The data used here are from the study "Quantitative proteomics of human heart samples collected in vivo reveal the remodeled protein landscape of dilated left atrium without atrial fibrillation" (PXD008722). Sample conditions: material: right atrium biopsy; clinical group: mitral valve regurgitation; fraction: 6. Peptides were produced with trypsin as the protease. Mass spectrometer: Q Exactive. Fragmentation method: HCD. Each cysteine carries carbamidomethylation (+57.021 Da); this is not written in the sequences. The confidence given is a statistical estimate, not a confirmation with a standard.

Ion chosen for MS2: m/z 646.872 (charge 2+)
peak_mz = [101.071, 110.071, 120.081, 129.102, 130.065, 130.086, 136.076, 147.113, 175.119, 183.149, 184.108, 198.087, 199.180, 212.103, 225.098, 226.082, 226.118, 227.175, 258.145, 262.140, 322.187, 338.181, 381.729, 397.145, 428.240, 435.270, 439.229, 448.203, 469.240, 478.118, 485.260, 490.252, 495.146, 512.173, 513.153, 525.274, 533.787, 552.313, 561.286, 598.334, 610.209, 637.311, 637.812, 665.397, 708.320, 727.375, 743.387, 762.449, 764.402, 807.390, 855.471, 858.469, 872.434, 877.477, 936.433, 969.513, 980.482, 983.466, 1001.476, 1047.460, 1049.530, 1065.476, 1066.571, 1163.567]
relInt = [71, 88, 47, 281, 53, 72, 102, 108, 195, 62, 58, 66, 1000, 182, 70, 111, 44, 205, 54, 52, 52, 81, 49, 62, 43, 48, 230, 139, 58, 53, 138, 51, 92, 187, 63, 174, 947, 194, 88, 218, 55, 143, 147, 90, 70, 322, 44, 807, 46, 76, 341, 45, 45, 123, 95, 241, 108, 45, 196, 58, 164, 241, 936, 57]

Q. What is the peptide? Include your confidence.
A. LIPNKEYIFR
Confidence: 0.99
Could also be: none close

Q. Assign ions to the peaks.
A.
199.180: a2
533.787: y8(2+)
1066.571: y8
855.471: y6
727.375: y5
969.513: y7
598.334: y4
227.175: b2
175.119: y1
212.103: internal-PN
525.274: y8-17(2+)
1049.530: y8-17
485.260: y7(2+)
136.076: imm. Y
469.240: internal-PNKE
184.108: internal-PN-28
258.145: internal-KE
322.187: y2
435.270: y3
120.081: imm. F
858.469: b7
428.240: y6(2+)

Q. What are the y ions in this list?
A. y1, y2, y3, y4, y5, y6, y7 and y8.

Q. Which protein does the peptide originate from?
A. Titin (TTN, Q8WZ42), residues 14774 to 14783.